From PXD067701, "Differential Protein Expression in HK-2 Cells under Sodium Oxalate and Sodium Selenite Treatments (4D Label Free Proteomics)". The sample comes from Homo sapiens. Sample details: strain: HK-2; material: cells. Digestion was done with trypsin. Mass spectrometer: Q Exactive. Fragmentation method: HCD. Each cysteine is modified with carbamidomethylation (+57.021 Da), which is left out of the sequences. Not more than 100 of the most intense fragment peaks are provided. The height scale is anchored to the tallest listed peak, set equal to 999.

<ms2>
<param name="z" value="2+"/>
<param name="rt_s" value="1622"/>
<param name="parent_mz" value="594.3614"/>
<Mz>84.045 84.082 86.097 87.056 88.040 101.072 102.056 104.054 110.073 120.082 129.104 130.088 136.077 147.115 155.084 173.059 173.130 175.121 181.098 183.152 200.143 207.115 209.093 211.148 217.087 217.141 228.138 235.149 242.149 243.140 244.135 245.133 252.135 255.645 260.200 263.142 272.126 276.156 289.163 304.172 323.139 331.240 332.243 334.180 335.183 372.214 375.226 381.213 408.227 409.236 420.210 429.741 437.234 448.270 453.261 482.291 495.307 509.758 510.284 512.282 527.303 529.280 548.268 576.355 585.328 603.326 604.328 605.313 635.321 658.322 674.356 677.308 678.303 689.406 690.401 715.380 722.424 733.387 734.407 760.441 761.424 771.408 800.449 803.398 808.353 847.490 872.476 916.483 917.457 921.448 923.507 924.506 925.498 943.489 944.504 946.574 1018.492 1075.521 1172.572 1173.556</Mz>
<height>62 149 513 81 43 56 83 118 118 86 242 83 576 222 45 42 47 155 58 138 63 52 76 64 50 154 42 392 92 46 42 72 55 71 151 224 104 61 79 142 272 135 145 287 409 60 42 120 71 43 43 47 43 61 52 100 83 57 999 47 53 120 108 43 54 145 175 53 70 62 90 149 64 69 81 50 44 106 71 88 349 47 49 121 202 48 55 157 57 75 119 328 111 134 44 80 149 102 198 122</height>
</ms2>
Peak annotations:
y1	147.115
y2	260.200
y4	448.270
y7	734.407
y8	847.490
y9	946.574
b2	242.149
y1-H2O	129.104
y1-NH3	130.088
b7-H2O	722.424
imm(Q-NH3)	84.045
imm(K-NH3)	84.082
imm(L/I)	86.097
imm(Q)	101.072
Possible identities:
1. IQVITQGTSLK	fair
Measured neutral mass: 1186.708 Da